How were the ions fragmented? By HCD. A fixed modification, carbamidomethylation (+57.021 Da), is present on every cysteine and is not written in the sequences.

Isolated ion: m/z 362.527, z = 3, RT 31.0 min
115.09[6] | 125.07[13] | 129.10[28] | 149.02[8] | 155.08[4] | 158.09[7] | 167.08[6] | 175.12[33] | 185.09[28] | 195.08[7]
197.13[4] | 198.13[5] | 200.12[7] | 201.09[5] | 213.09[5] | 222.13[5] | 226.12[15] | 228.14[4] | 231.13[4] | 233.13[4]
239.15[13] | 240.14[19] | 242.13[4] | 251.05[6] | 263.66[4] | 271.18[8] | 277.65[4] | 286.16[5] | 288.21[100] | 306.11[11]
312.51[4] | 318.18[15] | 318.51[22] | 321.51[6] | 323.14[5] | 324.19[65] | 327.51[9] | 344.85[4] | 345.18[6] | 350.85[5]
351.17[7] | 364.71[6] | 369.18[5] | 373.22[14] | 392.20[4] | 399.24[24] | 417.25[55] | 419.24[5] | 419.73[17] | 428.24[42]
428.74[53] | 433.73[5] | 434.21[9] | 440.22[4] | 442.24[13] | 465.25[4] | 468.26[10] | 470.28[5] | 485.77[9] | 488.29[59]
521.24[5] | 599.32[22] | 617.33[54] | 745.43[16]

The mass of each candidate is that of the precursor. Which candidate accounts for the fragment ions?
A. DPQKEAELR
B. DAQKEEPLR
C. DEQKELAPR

A - DPQKEAELR. Ion matches (b and y): 9 for A, 3 for B and 2 for C.

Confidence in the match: 0.99
Assignments: 175.12 y1 | 288.21 y2 | 417.25 y3 | 488.29 y4 | 617.33 y5 | 745.43 y6 | 373.22 y6++ | 485.77 y8++ | 324.19 y8+++ | 213.09 b2 | 158.09 y1-NH3 | 271.18 y2-NH3 | 399.24 y3-H2O | 200.12 y3-H2O++ | 470.28 y4-H2O | 599.32 y5-H2O | 364.71 y6-NH3++ | 428.24 y7-H2O++ | 428.74 y7-NH3++ | 195.08 b2-H2O | 323.14 b3-H2O | 226.12 b4-H2O++ | 185.09 a2 | 201.09 int(EA)